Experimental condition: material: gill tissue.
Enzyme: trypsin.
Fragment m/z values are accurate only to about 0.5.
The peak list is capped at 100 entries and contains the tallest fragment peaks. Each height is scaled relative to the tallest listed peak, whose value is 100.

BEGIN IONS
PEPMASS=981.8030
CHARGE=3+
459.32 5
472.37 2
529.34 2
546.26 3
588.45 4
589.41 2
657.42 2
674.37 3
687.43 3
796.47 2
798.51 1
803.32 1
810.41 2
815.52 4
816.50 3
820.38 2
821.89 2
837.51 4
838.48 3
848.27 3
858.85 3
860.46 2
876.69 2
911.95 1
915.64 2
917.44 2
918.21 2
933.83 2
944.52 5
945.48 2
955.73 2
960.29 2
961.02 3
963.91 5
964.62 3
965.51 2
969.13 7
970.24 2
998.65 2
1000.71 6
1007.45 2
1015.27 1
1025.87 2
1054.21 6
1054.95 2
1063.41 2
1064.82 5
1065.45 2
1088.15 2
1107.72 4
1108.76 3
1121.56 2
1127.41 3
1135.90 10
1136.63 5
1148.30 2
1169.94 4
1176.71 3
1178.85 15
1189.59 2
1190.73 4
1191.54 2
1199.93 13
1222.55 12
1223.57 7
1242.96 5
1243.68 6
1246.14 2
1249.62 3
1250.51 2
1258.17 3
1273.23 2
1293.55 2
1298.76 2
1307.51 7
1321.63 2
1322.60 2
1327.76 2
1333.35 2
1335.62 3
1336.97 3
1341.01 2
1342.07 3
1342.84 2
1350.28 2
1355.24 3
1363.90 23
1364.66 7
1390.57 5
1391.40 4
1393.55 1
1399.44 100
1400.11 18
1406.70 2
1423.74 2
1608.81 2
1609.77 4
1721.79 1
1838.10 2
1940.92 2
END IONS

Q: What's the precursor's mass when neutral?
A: 2942.387 Da. Working: subtract the proton mass 1.00728 from the m/z, then multiply by 3.

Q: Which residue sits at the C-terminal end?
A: Lysine, i.e. K.

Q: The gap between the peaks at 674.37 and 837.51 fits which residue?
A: Observed difference: 163.14. Matching residue: tyrosine (Y). Residue mass: 163.06.

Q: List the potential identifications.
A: NFNAVQYGLNEATGEIDYEQVEQLAK
Confidence: near certain, 99%

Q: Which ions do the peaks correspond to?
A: b25 2+ at 1399.44 | b24 2+ at 1363.90 | b21 2+ at 1178.85 | y21 2+ at 1199.93 | y10 at 1222.55 | y20 2+ at 1135.90 | y10 M+1 at 1223.57 | y17 2+ at 969.13 | y19 2+ at 1054.21 | b18 2+ at 1000.71 | y8 at 944.52 | y4 at 459.32 | y7 at 815.52 | b7 at 837.51 | y5 at 588.45 | y9 at 1107.72 | y11 at 1335.62 | b5 at 546.26 | y9 M+1 at 1108.76 | b6 at 674.37 | y6 at 687.43 | b10 at 1121.56 | b9 at 1007.45 | b12 at 1321.63 | y8 M+1 at 945.48 | b12 M+1 at 1322.60 | y5 M+1 at 589.41 | b16 at 1721.79